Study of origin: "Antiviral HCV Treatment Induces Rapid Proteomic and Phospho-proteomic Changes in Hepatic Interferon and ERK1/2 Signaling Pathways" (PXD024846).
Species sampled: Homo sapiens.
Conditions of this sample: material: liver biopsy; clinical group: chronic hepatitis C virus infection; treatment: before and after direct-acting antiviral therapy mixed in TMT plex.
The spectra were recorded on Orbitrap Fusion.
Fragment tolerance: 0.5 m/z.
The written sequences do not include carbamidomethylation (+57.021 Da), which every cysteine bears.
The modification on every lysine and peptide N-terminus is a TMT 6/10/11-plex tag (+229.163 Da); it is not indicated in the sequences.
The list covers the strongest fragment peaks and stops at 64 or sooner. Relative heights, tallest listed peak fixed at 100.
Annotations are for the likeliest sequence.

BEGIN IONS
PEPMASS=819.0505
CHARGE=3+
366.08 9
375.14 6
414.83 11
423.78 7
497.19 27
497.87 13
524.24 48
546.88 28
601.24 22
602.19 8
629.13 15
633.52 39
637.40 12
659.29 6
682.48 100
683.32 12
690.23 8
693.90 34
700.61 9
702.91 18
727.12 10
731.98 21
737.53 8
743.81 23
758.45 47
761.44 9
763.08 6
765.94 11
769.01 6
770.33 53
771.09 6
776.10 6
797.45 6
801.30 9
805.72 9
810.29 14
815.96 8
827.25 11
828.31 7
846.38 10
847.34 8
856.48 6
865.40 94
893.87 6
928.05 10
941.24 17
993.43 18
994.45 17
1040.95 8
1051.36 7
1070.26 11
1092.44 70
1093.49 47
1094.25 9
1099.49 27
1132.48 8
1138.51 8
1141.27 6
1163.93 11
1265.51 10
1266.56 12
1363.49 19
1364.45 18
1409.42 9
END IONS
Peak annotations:
y3 +SIR	375.14
y5 +PE	601.24
y7 +PE	827.25
y8(2+) +S[+79.9663]	497.87
y9 +G	1051.36
y10 +S	1138.51
y11 +Q	1266.56
y12 +P	1363.49
y12(2+)	682.48
y13(2+) +V	731.98
b6	846.38
b6(2+)	423.78
b7 +M[+15.9949]	993.43
b8 +V	1092.44
b8(2+)	546.88
b10(2+) +PQ	659.29
b11(2+) +S	702.91
b15(2+)	928.05
b17(2+) +PE	1040.95
b19(2+) +SI	1141.27
y7-17	810.29
y12-98	1265.51
y16-98(2+)	856.48
b11-18(2+)	693.90
b13-98(2+)	765.94
y11(2+) or y12-98(2+)	633.52
y14(2+) or b13-18(2+)	805.72
y5 M+1	602.19
b8 M+1	1093.49
y12 M+1	1364.45
Suggested sequence: NSSQSLM[+15.9949]VPQSGS[+79.9663]PEPESIR, probability 98%
Calculated mass: 2454.1301 Da
Mass error: -0.2 ppm
Bonds covered: 11 of 19
Source protein: Multiple PDZ domain protein (MPDZ, O75970)
Location: 1583-1602
Measured neutral mass: 2454.130 Da
Order taken from the database: N1-L6, P14-E15, P16-E17, S18-I19